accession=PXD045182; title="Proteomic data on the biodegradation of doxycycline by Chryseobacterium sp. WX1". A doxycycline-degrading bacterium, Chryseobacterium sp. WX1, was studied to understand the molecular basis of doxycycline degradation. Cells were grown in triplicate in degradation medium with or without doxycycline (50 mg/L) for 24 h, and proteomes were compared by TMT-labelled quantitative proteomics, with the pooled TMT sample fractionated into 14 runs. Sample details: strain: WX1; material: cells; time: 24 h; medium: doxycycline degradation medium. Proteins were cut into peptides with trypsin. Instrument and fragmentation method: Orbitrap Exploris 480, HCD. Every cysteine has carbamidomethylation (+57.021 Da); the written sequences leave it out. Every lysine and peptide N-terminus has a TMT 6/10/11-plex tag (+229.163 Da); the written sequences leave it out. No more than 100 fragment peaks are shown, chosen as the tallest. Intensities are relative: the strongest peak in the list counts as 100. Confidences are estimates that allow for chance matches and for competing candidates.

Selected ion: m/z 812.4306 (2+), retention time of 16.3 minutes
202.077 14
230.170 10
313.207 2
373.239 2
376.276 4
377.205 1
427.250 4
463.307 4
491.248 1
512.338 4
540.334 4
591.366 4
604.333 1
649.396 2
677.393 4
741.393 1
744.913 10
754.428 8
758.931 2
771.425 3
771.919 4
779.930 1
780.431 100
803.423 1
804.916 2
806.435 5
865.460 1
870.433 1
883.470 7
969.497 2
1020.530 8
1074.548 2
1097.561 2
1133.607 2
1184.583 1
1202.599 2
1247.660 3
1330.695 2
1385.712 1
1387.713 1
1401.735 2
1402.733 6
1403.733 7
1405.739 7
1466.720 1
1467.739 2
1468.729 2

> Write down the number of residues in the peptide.
Its length is 9 residues.

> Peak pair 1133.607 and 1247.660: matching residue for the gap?
Taking the difference yields 114.053, in agreement with asparagine (N), residue mass 114.043.

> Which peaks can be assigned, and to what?
376.28: y1+ +K; 463.31: y2+ +S; 591.37: y3+ +Q; 754.43: y4+ +Y; 883.47: y5+ +E; 1020.53: y6+ +H; 1133.61: y7+ +L; 1247.66: y8+ +N; 377.21: b1+ +M(+15.99); 491.25: b2+ +N; 604.33: b3+ +L; 741.39: b4+ +H; 870.43: b5+ +E; 865.46: y5-H2O+; 427.25: b2-CH4SO+; 540.33: b3-CH4SO+; 677.39: b4-CH4SO+; 806.44: b5-CH4SO+; 969.50: b6-CH4SO+; 1097.56: b7-CH4SO+; 1184.58: b8-CH4SO+; 780.43: precursor-CH4SO++; 803.42: precursor-H2O++; 230.17: whole tag

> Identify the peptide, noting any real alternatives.
1. M(+15.99)NLHEYQSK	secure, 99%

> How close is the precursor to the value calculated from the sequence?
By calculation the m/z is 812.4319, which means an error of -1.6 ppm.

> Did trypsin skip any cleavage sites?
None were missed.